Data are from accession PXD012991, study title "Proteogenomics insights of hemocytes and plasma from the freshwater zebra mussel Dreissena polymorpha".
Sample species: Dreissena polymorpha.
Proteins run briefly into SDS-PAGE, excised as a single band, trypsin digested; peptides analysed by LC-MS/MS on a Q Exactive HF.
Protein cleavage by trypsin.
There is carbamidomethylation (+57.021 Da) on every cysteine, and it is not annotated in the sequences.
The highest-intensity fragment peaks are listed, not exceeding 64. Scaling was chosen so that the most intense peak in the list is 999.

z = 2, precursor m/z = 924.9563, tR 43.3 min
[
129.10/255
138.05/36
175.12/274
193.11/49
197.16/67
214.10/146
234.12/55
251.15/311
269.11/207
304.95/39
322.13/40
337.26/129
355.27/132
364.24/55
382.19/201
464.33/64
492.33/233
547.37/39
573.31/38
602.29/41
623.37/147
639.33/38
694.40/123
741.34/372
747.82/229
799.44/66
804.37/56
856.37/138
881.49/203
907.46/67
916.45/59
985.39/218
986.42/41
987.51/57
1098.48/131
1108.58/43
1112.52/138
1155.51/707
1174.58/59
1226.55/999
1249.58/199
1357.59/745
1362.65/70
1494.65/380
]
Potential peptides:
#1 KLLHMAGIEDCYTAAR - 99%
PTMs: only the fixed ones
Formula: C79H129N23O24S2
Precursor error: -2.3 ppm
Intensity explained: 77%
Bond coverage: 10 of 15
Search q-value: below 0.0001
Precursor neutral mass: 1847.898 Da
Residues whose order the peaks leave open: K1-L2, C11-A15
Fragment matches:
[
129.10/255 none
138.05/36 none
175.12/274 y1
193.11/49 none
197.16/67 none
214.10/146 none
234.12/55 none
251.15/311 int. LH
269.11/207 int. HM
304.95/39 none
322.13/40 none
337.26/129 b3-H2O
355.27/132 b3
364.24/55 int. LLH
382.19/201 int. LHM
464.33/64 a4
492.33/233 b4
547.37/39 none
573.31/38 none
602.29/41 none
623.37/147 b5
639.33/38 none
694.40/123 b6
741.34/372 y6
747.82/229 y13²⁺
799.44/66 none
804.37/56 y14²⁺
856.37/138 y7
881.49/203 none
907.46/67 none
916.45/59 prec-NH3²⁺
985.39/218 y8
986.42/41 none
987.51/57 none
1098.48/131 y9
1108.58/43 b10
1112.52/138 none
1155.51/707 y10
1174.58/59 none
1226.55/999 y11
1249.58/199 none
1357.59/745 y12
1362.65/70 none
1494.65/380 y13
]